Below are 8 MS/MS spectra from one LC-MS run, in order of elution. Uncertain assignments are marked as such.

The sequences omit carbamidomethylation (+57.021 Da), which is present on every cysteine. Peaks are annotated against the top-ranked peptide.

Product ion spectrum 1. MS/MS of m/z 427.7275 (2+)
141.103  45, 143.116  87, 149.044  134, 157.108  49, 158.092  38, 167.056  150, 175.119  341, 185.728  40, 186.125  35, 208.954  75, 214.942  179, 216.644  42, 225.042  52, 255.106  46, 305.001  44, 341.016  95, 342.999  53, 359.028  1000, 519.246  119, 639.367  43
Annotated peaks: none made
Putative peptide: no peptide assigned
Measured neutral mass: 853.440 Da

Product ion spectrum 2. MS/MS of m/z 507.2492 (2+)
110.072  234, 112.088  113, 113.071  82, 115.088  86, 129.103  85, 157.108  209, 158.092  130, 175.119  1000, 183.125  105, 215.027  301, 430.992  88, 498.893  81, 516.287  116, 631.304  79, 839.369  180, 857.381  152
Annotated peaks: 175.119: y1 +R, 631.304: y5, 857.381: y7 +PE, 839.369: b7, 157.108: y1-H2O, 158.092: y1-NH3, 110.072: H immonium, 112.088: R-NH3 immonium
Putative peptide: RPEFGHDR
Confidence in the match: 0.75
Measured neutral mass: 1012.484 Da

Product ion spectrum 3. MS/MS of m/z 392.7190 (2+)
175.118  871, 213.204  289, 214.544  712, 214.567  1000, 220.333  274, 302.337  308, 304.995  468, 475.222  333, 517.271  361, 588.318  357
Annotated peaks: 175.118: y1 +R, 475.222: y5, 588.318: y6 +L
Putative peptide: VPLEGGGR
Confidence in the match: 0.75
Measured neutral mass: 783.423 Da

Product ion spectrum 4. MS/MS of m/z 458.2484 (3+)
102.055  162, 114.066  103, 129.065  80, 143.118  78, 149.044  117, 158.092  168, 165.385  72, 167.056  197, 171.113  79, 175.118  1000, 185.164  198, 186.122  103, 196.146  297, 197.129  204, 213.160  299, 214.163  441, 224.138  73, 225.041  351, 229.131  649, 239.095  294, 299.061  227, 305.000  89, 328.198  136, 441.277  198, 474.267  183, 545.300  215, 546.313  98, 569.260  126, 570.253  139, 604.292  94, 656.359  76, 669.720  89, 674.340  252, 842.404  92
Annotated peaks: none made
Putative peptide: no confident match
Measured neutral mass: 1371.723 Da

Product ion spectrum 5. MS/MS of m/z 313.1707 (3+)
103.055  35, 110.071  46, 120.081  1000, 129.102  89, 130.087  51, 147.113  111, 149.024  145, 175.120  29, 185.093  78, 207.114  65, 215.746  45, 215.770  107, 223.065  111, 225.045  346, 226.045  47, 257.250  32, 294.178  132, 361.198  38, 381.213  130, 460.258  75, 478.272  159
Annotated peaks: none made
Putative peptide: none found
Measured neutral mass: 936.490 Da

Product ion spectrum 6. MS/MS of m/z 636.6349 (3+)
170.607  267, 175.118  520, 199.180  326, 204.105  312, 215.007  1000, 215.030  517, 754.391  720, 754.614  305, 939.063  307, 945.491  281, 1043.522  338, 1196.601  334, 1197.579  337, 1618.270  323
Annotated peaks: 175.118: y1 +R, 754.391: y6, 1196.601: y11
Putative peptide: STCTYVGASNLAELHER
Confidence in the match: 0.60
Measured neutral mass: 1906.883 Da

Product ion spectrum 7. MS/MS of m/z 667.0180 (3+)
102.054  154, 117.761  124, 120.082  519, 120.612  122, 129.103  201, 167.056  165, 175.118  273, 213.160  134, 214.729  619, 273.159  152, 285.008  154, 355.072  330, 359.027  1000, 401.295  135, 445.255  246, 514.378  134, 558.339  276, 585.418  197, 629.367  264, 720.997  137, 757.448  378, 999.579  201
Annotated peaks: none made
Putative peptide: unassigned
Measured neutral mass: 1998.032 Da

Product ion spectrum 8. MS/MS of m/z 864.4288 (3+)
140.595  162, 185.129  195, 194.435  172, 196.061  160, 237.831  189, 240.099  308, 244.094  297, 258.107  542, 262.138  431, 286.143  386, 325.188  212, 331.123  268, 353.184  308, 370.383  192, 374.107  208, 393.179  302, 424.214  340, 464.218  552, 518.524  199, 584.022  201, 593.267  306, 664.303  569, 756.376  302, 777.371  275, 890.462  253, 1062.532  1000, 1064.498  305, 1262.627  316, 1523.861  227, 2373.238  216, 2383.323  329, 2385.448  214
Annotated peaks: none made
Putative peptide: unassigned
Measured neutral mass: 2590.265 Da

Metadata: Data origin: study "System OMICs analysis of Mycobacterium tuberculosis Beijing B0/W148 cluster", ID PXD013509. The sample material stems from Mycobacterium tuberculosis. Proteogenomic and multi-omics characterisation of Mycobacterium tuberculosis strain RUS_B0, a representative of the Beijing B0/W148 cluster, compared with reference strain H37Rv. Label-free proteomics of cultured cells was combined with genome and RNA-seq data to find expression differences, correct gene start sites and identify new genes; the H37Rv proteome came from a separate dataset. Cells grown statically in Middlebrook 7H9 with OADC, bead-beating lysis, SDS/DTT, 1D SDS-PAGE, in-gel trypsin digestion (fractionated or total load), C18 cleanup; nano-LC C18 with Q Exactive HF, data-dependent top-25 HCD. Sample conditions: material: cells; medium: Middlebrook 7H9 with OADC; extract: whole-cell lysate, in-gel trypsin digest. Proteins were digested with trypsin.